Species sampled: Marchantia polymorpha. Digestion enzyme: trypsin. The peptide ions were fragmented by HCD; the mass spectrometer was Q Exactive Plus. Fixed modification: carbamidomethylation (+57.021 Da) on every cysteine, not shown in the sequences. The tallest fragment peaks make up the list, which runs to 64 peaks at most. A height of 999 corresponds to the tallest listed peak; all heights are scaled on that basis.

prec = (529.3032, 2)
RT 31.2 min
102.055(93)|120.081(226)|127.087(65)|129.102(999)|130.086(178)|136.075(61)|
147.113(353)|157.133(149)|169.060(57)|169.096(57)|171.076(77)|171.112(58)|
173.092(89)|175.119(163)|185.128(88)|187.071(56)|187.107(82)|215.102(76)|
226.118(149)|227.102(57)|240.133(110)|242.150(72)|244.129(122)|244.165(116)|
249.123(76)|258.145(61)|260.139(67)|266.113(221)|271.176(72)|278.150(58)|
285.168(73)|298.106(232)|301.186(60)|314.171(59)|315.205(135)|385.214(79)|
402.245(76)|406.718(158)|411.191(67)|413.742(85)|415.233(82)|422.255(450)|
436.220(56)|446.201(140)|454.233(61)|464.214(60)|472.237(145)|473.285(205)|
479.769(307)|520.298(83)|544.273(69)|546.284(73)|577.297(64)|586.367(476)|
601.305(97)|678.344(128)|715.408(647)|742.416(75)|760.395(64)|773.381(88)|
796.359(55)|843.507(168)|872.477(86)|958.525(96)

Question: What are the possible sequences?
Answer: VDKELANIR (confidence 99%)

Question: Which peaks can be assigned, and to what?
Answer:
175.119 y1
402.245 y3
473.285 y4
586.367 y5
715.408 y6
843.507 y7
422.255 y7^2+
958.525 y8
479.769 y8^2+
215.102 b2
472.237 b4
271.176 y2-17
413.742 y7-17^2+
454.233 b4-18
187.107 a2
315.205 a3
520.298 prec-18^2+
314.171 internal-ELA
102.055 imm(E)

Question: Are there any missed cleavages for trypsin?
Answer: The missed-cleavage count is 1, with no cut after K3.